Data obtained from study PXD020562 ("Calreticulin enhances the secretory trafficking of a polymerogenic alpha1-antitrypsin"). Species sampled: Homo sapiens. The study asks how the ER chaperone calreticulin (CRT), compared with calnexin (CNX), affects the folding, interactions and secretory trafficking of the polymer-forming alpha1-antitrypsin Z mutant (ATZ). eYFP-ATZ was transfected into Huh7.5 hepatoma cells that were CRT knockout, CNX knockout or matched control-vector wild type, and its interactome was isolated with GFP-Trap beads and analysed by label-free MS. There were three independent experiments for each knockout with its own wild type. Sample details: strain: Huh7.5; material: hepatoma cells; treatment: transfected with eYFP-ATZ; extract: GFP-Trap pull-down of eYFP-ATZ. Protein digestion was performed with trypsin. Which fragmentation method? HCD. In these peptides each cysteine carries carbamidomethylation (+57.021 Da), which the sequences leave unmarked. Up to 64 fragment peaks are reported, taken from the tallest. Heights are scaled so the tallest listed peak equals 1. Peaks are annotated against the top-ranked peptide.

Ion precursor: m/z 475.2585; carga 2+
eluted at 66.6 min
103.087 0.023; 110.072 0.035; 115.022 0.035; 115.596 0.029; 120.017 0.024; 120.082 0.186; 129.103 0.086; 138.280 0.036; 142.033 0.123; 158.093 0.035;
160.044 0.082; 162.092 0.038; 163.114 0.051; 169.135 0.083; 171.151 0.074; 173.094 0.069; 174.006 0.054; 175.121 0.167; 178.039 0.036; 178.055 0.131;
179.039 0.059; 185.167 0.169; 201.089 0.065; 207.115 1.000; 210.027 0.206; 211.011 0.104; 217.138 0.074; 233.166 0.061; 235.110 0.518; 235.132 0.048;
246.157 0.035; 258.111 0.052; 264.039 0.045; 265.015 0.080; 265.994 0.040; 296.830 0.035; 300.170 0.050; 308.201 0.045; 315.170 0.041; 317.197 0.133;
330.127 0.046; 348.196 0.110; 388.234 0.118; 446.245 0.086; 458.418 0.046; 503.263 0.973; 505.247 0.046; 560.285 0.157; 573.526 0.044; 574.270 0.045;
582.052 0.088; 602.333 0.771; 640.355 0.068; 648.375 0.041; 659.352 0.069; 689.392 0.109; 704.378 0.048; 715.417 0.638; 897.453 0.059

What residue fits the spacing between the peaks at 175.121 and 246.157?
The difference is 71.036, which corresponds to alanine (A), residue mass 71.037.

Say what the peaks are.
y1+ 175.121, y2+ 246.157, y3+ 317.197, y4+ 446.245, y5+ 503.263, y6+ 602.333, y7+ 715.417, b2+ 235.110, b3+ 348.196, y1-NH3+ 158.093, y3-NH3+ 300.170, a2+ 207.115, internal EA-CO 173.094, internal EA 201.089, internal GEA 258.111, imm. F 120.082

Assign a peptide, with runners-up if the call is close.
1. SFLVGEAAR 99%